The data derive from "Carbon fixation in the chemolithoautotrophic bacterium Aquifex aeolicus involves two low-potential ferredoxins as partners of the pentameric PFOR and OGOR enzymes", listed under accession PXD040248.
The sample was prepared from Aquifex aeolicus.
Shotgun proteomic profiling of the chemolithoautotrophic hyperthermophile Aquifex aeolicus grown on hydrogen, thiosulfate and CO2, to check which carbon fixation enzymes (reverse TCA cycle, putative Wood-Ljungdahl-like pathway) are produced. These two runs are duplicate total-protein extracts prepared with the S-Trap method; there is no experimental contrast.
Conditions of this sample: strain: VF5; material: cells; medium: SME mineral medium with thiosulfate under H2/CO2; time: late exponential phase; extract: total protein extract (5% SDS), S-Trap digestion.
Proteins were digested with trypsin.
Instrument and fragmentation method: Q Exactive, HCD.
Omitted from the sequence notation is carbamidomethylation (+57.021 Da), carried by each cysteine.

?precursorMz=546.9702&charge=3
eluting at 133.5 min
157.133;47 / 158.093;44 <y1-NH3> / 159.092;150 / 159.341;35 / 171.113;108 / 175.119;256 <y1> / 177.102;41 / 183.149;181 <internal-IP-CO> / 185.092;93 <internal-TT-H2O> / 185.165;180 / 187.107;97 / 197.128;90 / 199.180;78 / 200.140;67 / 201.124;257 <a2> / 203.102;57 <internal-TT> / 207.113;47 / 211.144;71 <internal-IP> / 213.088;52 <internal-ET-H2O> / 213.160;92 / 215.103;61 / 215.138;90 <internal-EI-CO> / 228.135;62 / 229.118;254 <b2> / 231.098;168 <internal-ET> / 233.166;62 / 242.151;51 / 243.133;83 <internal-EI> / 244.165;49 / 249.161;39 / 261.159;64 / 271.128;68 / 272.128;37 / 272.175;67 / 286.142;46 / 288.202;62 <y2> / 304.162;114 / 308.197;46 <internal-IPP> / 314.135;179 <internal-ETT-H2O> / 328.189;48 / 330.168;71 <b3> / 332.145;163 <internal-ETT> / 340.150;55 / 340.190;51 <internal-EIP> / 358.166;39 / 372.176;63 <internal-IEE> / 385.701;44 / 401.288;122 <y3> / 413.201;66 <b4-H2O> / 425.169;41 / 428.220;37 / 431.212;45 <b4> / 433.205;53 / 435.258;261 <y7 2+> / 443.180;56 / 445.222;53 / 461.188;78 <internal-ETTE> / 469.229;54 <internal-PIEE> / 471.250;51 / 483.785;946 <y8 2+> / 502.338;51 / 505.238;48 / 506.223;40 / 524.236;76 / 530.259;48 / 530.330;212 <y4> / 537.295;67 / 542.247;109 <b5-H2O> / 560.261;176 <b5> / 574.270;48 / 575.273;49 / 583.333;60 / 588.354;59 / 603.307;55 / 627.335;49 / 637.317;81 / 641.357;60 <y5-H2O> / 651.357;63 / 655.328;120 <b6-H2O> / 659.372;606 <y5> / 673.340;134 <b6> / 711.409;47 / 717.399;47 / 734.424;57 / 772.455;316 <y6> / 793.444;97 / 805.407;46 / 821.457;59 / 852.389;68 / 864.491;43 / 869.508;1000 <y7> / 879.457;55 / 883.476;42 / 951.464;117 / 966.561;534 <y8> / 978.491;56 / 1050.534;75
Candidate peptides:
1) VETTEIPPIEEILR	99%
Modified residues: none | Chemical formula: C73H123N17O25 | Calculated monoisotopic mass: 1637.8876 Da | Precursor error: +0.7 ppm | Intensity explained: 65% | Protein match: Chaperone protein DnaJ 2 (dnaJ2, O66921) | Organism: Aquifex aeolicus | Measured neutral mass: 1637.889 Da | Order not shown by the fragments: V1-E2